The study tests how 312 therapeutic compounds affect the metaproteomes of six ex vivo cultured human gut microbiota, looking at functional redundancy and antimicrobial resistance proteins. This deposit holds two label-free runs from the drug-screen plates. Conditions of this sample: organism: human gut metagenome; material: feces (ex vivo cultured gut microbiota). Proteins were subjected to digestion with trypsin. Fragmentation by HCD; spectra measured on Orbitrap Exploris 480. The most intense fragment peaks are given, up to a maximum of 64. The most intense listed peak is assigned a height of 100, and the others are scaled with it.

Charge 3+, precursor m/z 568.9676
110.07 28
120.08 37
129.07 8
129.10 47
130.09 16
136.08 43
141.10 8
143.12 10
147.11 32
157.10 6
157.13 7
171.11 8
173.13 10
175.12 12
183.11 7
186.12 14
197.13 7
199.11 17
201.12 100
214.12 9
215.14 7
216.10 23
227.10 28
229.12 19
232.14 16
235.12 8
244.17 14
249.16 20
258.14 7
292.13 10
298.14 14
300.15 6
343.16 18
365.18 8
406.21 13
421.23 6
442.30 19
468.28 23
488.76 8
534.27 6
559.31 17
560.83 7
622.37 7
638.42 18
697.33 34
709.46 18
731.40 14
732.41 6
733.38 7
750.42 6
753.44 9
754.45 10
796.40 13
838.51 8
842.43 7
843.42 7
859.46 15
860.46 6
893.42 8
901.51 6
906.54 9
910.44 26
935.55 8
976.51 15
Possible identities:
1. TNLEGITPEQAVAHPK, fairly high
PTMs: none | Theoretical neutral mass: 1703.8842 Da | Share of listed intensity explained: 20% | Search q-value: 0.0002 | Precursor neutral mass: 1703.881 Da
Marked peaks: 147.11 [y1] | 244.17 [y2] | 622.37 [y6] | 750.42 [y7] | 976.51 [y9] | 488.76 [y9(2+)] | 216.10 [b2] | 129.10 [y1-18] | 130.09 [y1-17] | 110.07 [imm(H)]
Apparently also in the isolation window: DINVYQMQK, 2+, precursor 569.78. Ions: 229.12 [b2] | 343.16 [b3] | 406.21 [y3] | 697.33 [y5] | 796.40 [y6] | 910.44 [y7]